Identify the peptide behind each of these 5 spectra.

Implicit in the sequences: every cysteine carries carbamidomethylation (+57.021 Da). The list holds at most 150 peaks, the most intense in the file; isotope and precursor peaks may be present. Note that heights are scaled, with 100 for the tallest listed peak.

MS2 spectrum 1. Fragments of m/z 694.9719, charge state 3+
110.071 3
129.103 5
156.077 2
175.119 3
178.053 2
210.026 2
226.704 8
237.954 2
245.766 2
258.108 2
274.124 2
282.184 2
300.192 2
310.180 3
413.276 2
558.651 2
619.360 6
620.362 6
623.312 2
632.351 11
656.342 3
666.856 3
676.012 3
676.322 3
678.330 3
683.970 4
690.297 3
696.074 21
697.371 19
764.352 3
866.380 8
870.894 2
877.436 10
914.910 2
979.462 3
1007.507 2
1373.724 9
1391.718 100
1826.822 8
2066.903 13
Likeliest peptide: QESENSCNKEEEPVFTR - fairly confident, 90%
Chemical formula: C84H131N25O35S; Precursor mass error: -1.0 ppm; Measured neutral mass: 2081.894 Da
Peak identities: 175.12 -> y1+ +R | 619.36 -> y5+ | 310.18 -> y5++ | 877.44 -> y7+ +EE | 258.11 -> b2+ +QE

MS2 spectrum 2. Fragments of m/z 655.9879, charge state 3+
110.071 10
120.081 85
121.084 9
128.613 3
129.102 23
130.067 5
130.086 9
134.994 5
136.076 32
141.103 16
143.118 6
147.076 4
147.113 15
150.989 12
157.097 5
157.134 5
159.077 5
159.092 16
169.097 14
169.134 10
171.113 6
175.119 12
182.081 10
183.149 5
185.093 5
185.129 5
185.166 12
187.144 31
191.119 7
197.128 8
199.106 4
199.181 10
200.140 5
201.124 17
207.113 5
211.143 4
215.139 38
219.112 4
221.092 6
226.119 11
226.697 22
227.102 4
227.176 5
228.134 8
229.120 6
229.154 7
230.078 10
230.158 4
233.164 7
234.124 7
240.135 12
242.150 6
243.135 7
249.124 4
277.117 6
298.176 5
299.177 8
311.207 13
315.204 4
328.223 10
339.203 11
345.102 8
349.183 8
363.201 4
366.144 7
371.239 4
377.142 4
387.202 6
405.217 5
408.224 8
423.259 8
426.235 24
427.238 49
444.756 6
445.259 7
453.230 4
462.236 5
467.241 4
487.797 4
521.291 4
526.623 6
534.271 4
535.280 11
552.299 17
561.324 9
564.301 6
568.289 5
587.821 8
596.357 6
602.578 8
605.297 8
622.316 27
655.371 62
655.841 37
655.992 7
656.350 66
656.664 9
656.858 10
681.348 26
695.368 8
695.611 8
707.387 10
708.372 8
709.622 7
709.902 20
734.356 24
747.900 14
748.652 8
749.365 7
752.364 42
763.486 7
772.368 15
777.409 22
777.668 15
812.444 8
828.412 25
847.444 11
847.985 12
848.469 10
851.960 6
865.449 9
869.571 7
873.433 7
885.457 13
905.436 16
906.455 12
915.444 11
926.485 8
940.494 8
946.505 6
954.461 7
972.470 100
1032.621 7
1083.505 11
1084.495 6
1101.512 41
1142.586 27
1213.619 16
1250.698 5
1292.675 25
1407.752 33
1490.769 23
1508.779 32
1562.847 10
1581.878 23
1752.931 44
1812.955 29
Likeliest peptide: EKFEAFIEGSFEEYLK - confident, 99%
Chemical formula: C93H132N18O29; Precursor mass error: +0.6 ppm; Measured neutral mass: 1964.942 Da
Peak identities: 147.11 -> y1+ +K | 423.26 -> y3+ +YL | 552.30 -> y4+ +E | 681.35 -> y5+ +E | 828.41 -> y6+ +F | 915.44 -> y7+ +S | 972.47 -> y8+ +G | 1101.51 -> y9+ +E | 405.22 -> b3+ +EKF | 605.30 -> b5+ +EA | 752.36 -> b6+ +F | 865.45 -> b7+ +I | 129.10 -> y1-H2O+ | 130.09 -> y1-NH3+ | 535.28 -> y4-NH3+ | 954.46 -> y8-H2O+ | 1083.51 -> y9-H2O+ | 1084.50 -> y9-NH3+ | 772.37 -> y13-H2O++ | 240.14 -> b2-H2O+ | 387.20 -> b3-H2O+ | 734.36 -> b6-H2O+ | 847.44 -> b7-H2O+ | 655.99 -> prec+++ | 120.08 -> immonium F | 136.08 -> immonium Y | 121.08 -> immonium F iso1

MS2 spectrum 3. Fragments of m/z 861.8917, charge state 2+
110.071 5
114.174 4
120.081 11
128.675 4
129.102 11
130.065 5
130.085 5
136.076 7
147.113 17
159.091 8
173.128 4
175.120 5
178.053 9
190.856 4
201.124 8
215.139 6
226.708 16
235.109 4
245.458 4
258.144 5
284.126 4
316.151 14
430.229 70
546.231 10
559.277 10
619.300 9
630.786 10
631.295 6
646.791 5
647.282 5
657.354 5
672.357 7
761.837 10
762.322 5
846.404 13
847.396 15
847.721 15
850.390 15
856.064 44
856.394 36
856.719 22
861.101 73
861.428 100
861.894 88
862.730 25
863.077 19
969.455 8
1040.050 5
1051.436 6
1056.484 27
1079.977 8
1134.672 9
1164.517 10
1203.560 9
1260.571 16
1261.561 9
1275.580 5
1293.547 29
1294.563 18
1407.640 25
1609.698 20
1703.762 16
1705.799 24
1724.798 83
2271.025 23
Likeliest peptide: LSDFGFSCHLEPGEK - confident, 99%
Chemical formula: C76H111N19O25S; Precursor mass error: -1.8 ppm; Measured neutral mass: 1721.769 Da
Peak identities: 147.11 -> y1+ +K | 430.23 -> y4+ +PGE | 559.28 -> y5+ +E | 672.36 -> y6+ +L | 969.46 -> y8+ +CH | 1056.48 -> y9+ +S | 1203.56 -> y10+ +F | 1260.57 -> y11+ +G | 630.79 -> y11++ | 1407.64 -> y12+ +F | 761.84 -> y13++ +D | 1609.70 -> y14+ +S | 201.12 -> b2+ +LS | 316.15 -> b3+ +D | 1051.44 -> b9+ | 1164.52 -> b10+ +L | 1293.55 -> b11+ +E | 647.28 -> b11++ | 129.10 -> y1-H2O+ | 130.09 -> y1-NH3+ | 258.14 -> y2-H2O+ | 173.13 -> a2+ | 861.89 -> prec++ | 235.11 -> internal FS | 284.13 -> internal EPG | 110.07 -> immonium H | 120.08 -> immonium F

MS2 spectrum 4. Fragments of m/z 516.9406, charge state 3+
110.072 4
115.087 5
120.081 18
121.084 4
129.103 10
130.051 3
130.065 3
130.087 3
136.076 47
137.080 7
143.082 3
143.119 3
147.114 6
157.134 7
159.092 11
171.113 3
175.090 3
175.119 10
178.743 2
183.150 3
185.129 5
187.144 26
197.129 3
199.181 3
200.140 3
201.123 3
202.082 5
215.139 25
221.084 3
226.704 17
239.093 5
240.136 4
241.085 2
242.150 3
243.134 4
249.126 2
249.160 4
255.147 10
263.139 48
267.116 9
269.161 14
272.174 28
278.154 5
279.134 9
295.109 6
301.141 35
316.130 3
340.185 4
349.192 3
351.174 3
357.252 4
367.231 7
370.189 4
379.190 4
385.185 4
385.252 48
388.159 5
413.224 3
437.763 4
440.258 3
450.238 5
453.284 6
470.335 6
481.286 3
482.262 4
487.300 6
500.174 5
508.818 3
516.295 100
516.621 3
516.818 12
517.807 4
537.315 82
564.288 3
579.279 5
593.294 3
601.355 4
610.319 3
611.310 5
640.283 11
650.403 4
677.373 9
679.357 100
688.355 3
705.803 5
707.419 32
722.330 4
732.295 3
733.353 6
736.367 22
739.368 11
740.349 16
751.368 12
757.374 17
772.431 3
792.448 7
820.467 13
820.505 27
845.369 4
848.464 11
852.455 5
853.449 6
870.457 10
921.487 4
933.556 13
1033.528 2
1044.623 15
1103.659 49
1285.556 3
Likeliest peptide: QKELEEIYMLPR - confident, 99%
Chemical formula: C69H113N17O21S; Precursor mass error: -1.2 ppm; Measured neutral mass: 1547.800 Da
Peak identities: 175.12 -> y1+ +R | 272.17 -> y2+ +P | 385.25 -> y3+ +L | 679.36 -> y5+ +YM | 340.19 -> y5++ | 792.45 -> y6+ +I | 921.49 -> y7+ +E | 757.37 -> b6+ | 379.19 -> b6++ | 870.46 -> b7+ +I | 1033.53 -> b8+ +Y | 255.15 -> y2-NH3+ | 240.14 -> b2-NH3+ | 120.08 -> b2-H2O++ | 481.29 -> b4-H2O+ | 482.26 -> b4-NH3+ | 610.32 -> b5-H2O+ | 611.31 -> b5-NH3+ | 739.37 -> b6-H2O+ | 740.35 -> b6-NH3+ | 370.19 -> b6-H2O++ | 852.46 -> b7-H2O+ | 136.08 -> immonium Y | 137.08 -> immonium Y iso1

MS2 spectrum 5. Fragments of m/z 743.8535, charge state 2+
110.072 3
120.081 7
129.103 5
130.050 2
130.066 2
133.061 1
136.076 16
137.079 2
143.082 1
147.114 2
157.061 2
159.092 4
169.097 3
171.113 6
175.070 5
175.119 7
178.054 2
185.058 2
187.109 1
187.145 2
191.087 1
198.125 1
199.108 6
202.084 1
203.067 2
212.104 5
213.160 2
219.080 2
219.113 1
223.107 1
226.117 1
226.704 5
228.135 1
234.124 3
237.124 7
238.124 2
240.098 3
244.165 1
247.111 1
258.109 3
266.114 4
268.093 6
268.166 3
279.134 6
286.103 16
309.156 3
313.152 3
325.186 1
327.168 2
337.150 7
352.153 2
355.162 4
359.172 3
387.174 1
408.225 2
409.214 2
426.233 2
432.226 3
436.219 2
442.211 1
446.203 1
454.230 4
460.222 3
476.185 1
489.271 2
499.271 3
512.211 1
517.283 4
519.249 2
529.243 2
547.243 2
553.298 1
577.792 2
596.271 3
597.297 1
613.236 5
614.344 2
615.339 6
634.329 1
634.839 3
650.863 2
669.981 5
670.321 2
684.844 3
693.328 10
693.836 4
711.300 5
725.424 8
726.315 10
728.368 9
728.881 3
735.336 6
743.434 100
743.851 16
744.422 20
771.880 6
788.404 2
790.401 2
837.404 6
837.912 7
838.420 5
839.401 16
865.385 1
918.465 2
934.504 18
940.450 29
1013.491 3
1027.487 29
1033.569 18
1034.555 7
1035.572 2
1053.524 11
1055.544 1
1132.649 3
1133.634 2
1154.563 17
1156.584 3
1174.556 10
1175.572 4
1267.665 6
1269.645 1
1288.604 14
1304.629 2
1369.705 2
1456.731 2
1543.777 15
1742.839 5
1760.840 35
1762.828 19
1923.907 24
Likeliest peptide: TPNFSTLLCYDR - confident, 99%
Chemical formula: C65H99N17O21S; Precursor mass error: +0.2 ppm; Measured neutral mass: 1485.692 Da
Peak identities: 175.12 -> y1+ +R | 613.24 -> y4+ +CYD | 726.32 -> y5+ +L | 839.40 -> y6+ +L | 940.45 -> y7+ +T | 1027.49 -> y8+ +S | 1174.56 -> y9+ +F | 1288.60 -> y10+ +N | 693.33 -> y11++ +P | 199.11 -> b2+ +TP | 313.15 -> b3+ +N | 460.22 -> b4+ +F | 547.24 -> b5+ +S | 442.21 -> b4-H2O+ | 529.24 -> b5-H2O+ | 171.11 -> a2+ | 432.23 -> a4+ | 735.34 -> prec-NH3++ | 743.85 -> prec++ | 359.17 -> internal PNF | 446.20 -> internal PNFS | 120.08 -> immonium F | 136.08 -> immonium Y | 137.08 -> immonium Y iso1

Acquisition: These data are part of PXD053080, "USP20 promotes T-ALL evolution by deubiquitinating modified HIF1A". Species sampled: Homo sapiens. Peptides were produced with trypsin as the protease. Mass spectrometer used: Orbitrap Exploris 480. Peaks come from MaxQuant's processed lists, in which most multiply charged fragments are given as 1+.